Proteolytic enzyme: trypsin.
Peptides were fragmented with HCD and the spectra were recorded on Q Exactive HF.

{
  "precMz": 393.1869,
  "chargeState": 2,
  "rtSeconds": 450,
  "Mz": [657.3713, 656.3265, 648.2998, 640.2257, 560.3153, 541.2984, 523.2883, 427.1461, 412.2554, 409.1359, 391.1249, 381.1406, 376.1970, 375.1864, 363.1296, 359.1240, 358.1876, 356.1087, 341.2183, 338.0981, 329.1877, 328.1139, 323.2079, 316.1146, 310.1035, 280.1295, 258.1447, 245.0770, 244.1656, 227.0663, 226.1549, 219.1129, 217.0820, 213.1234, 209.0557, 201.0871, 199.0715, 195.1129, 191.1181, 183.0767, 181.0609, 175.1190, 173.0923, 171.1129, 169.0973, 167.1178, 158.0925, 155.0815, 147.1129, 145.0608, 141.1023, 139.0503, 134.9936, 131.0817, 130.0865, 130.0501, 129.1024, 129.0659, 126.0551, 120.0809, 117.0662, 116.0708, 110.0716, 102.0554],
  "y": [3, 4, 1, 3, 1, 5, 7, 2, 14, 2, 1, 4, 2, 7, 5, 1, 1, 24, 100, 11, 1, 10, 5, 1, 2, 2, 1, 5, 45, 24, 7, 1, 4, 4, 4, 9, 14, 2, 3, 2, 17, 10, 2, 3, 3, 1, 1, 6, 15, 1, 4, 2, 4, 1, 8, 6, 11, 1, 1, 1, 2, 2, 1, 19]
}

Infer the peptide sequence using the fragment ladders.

The neutral mass calculated from the precursor m/z 393.1869 and charge 2+ is 784.359 Da.

y ions in order from the C-terminus, measured from water plus a proton (19.018):
y1 147.1129: +128.0951 = K
y2 244.1656: +97.0527 = P
y3 341.2183: +97.0527 = P
y4 412.2554: +71.0371 = A
y5 541.2984: +129.0430 = E
y6 656.3265: +115.0281 = D
Remaining mass between the last y ion and MH+: 129.04 = E

The spectrum matches EDEAPPK, whose calculated mass is 784.360 Da.

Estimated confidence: very strong, 99%
Peak annotations:
- a1, 102.0554
- y1-H2O, 129.1024
- y1-NH3, 130.0865
- internal-AP-CO, 141.1023
- y1, 147.1129
- internal-PP-CO, 167.1178
- internal-AP, 169.0973
- internal-EA-CO, 173.0923
- internal-EA-H2O, 183.0767
- internal-PP, 195.1129
- internal-EA, 201.0871
- a2, 217.0820
- y2-H2O, 226.1549
- b2-H2O, 227.0663
- y2, 244.1656
- b2, 245.0770
- internal-DEA, 316.1146
- y3-H2O, 323.2079
- y3, 341.2183
- b3-H2O, 356.1087
- y4, 412.2554
- b4-H2O, 427.1461
- y5-H2O, 523.2883
- y5, 541.2984
- y6, 656.3265